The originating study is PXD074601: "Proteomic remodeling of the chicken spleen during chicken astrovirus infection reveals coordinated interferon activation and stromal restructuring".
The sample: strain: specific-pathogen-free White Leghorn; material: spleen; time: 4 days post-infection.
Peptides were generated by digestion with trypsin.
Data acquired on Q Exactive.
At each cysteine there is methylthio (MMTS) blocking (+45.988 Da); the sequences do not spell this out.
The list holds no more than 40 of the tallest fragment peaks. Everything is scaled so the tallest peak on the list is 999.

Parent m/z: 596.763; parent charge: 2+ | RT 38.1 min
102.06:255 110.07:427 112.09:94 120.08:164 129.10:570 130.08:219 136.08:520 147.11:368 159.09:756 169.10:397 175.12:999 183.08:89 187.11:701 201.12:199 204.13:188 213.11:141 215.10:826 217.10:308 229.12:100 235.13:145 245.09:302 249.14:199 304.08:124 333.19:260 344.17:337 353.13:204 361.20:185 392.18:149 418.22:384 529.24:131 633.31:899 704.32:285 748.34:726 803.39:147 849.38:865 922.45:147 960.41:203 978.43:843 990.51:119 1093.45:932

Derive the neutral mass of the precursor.
1191.511 Da, which is the difference m/z − 1.00728 multiplied by 2.

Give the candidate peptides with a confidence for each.
VDETDSQGWR, firm, 99%

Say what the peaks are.
175.12 [y1], 361.20 [y2], 418.22 [y3], 633.31 [y5], 748.34 [y6], 849.38 [y7], 978.43 [y8], 1093.45 [y9], 215.10 [b2], 344.17 [y2-NH3], 960.41 [y8-H2O], 187.11 [a2], 102.06 [immonium E], 112.09 [immonium R-NH3], 159.09 [immonium W]

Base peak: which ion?
Peak m/z 175.12 -> y1: the last residue (R), charge 1+.

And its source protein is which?
Filamin B (FLNB, A0A1D5NYG3), residues 1483 to 1492.